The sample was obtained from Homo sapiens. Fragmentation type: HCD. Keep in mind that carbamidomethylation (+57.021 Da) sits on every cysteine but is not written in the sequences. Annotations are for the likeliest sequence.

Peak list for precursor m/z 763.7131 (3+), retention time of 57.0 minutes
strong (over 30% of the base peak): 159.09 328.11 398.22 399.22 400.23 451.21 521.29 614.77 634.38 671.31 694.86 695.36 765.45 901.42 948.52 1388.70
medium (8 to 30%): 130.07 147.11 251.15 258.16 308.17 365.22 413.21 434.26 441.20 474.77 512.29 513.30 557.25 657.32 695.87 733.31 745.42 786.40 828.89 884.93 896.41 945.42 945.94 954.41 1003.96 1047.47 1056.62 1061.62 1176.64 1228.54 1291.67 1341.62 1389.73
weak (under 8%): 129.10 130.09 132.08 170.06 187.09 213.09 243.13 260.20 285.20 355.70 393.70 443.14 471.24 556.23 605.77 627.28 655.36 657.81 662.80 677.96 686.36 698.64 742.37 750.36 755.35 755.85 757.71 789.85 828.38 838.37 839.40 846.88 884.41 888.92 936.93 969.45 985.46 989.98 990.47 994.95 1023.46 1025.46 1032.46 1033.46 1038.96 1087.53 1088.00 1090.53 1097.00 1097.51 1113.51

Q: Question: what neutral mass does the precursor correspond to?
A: From (m/z − 1.00728) × 3 we get 2288.117 Da.

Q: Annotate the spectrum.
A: 147.11 (y1+ +K), 260.20 (y2+ +L), 434.26 (y4+ +SS), 521.29 (y5+ +S), 634.38 (y6+ +L), 948.52 (y8+ +WQ), 474.77 (y8++), 1061.62 (y9+ +I), 1176.64 (y10+ +D), 1291.67 (y11+ +D), 1388.70 (y12+ +P), 694.86 (y12++), 285.20 (b2+ +RK), 400.23 (b3+ +D), 655.36 (b6+ +PTG), 786.40 (b7+ +M), 393.70 (b7++), 901.42 (b8+ +D), 451.21 (b8++), 1113.51 (b10+ +PD), 557.25 (b10++), 1228.54 (b11+ +D), 614.77 (b11++), 1341.62 (b12+ +I), 671.31 (b12++), 828.38 (b14++ +WQ), 884.93 (b15++ +L), 129.10 (y1-H2O+), 130.09 (y1-NH3+), 745.42 (y7-NH3+), 686.36 (y12-NH3++), 936.93 (y17-NH3++), 884.41 (b8-NH3+), 605.77 (b11-H2O++), 662.80 (b12-NH3++), 755.35 (b13-H2O++), 755.85 (b13-NH3++), 757.71 (precursor-H2O+++), 213.09 (internal-DP), 328.11 (internal-DPD), 441.20 (internal-PDDI), 443.14 (internal-DPDD), 627.28 (internal-PDDIW), 159.09 (W immonium), 695.36 (y12++ 13C)

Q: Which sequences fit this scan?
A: RKDPTGMDPDDIWQLSSSLK
Probability correct: 0.99
Alternatives: none found